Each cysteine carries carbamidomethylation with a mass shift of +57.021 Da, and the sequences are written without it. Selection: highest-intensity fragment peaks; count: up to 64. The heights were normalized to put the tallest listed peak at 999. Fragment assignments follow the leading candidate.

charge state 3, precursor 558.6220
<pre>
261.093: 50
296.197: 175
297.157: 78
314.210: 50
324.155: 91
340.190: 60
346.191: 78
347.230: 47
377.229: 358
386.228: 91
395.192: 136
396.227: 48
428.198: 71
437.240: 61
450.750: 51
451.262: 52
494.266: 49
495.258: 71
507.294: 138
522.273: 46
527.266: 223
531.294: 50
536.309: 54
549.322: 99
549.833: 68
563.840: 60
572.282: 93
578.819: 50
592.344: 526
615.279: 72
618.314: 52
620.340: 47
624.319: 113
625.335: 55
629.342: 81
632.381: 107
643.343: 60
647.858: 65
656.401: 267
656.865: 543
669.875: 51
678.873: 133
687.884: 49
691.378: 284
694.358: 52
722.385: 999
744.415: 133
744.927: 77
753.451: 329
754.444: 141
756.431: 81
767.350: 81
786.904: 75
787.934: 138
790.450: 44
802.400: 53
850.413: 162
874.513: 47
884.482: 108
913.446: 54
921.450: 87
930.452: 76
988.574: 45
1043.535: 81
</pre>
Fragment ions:
y(6)++ 386.228
y(7)++ 450.750
y(8)++ 507.294
y(9)++ 563.840
y(10)++ 592.344
y(11)++ 656.865
y(12)++ 722.385
y(13)++ 786.904
y(11)-H2O++ 647.858
int EM 261.093
int LEP 340.190
Interpretation: TEMEGLLEPIRTER
Reliability: high, 99%
Modifications: none
Bond coverage: 8 of 13
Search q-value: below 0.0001
Species: Myxococcus xanthus
Neutral mass: 1672.844 Da
Order taken from the database: P9-R14
Looks chimeric with: VPAQMPPEAPPELVAK [z=3] - b(4) 396.227, b(5) 527.266, b(6) 624.319, y(6) 656.401, y(7) 753.451, b(8) 850.413, b(9) 921.450

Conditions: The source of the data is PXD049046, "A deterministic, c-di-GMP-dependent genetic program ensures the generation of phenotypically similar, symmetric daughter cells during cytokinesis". Sample from Myxococcus xanthus. Sample details: material: cells; treatment: biotin 100 µM and cephalexin 35 µg/ml; time: 4 h; medium: 1% CTT liquid medium; extract: streptavidin enrichment of biotinylated proteins, on-bead tryptic digest. Proteolysis was carried out with trypsin. Mass spectrometer: Orbitrap Exploris 480. Fragmentation method: HCD.